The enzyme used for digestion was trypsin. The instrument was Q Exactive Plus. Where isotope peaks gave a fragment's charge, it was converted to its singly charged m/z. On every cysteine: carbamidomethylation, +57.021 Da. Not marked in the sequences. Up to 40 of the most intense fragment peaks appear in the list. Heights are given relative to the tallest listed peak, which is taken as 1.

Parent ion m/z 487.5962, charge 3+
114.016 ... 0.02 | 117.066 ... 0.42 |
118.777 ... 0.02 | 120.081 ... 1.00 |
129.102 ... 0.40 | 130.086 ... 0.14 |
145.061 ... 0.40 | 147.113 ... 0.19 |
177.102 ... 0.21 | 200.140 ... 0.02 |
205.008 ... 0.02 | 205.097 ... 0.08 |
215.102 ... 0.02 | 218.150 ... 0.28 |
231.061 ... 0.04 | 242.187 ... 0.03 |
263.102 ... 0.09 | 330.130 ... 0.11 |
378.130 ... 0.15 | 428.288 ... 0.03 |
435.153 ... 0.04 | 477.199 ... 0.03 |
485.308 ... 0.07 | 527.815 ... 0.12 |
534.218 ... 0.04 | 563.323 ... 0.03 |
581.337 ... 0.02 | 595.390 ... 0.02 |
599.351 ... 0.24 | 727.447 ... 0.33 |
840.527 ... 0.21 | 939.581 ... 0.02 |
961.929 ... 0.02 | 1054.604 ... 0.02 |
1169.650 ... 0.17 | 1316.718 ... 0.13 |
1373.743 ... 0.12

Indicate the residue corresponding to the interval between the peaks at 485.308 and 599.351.
For a gap of 114.043, the match is asparagine (N), with residue mass 114.043.

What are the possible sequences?
SGFDDVIKNGPIAK
Probability correct: 0.99

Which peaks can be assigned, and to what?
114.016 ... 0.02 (unassigned) | 117.066 ... 0.42 (a2) |
118.777 ... 0.02 (unassigned) | 120.081 ... 1.00 (imm. F) |
129.102 ... 0.40 (y1-H2O) | 130.086 ... 0.14 (y1-NH3) |
145.061 ... 0.40 (b2) | 147.113 ... 0.19 (y1) |
177.102 ... 0.21 (int(GF-CO)) | 200.140 ... 0.02 (y2-H2O) |
205.008 ... 0.02 (unassigned) | 205.097 ... 0.08 (int(GF)) |
215.102 ... 0.02 (int(DV)) | 218.150 ... 0.28 (y2) |
231.061 ... 0.04 (int(DD)) | 242.187 ... 0.03 (int(IK)) |
263.102 ... 0.09 (int(FD)) | 330.130 ... 0.11 (int(DDV)) |
378.130 ... 0.15 (int(FDD)) | 428.288 ... 0.03 (y4) |
435.153 ... 0.04 (int(GFDD)) | 477.199 ... 0.03 (int(FDDV)) |
485.308 ... 0.07 (y5) | 527.815 ... 0.12 (y10 2+) |
534.218 ... 0.04 (unassigned) | 563.323 ... 0.03 (unassigned) |
581.337 ... 0.02 (unassigned) | 595.390 ... 0.02 (unassigned) |
599.351 ... 0.24 (y6) | 727.447 ... 0.33 (y7) |
840.527 ... 0.21 (y8) | 939.581 ... 0.02 (unassigned) |
961.929 ... 0.02 (unassigned) | 1054.604 ... 0.02 (unassigned) |
1169.650 ... 0.17 (y11) | 1316.718 ... 0.13 (y12) |
1373.743 ... 0.12 (y13)

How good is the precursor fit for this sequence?
A theoretical m/z of 487.5963 puts the error at -0.2 ppm.

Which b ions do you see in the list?
b2.

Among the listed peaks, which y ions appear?
y1, y2, y4, y5, y6, y7, y8, y10, y11, y12 and y13.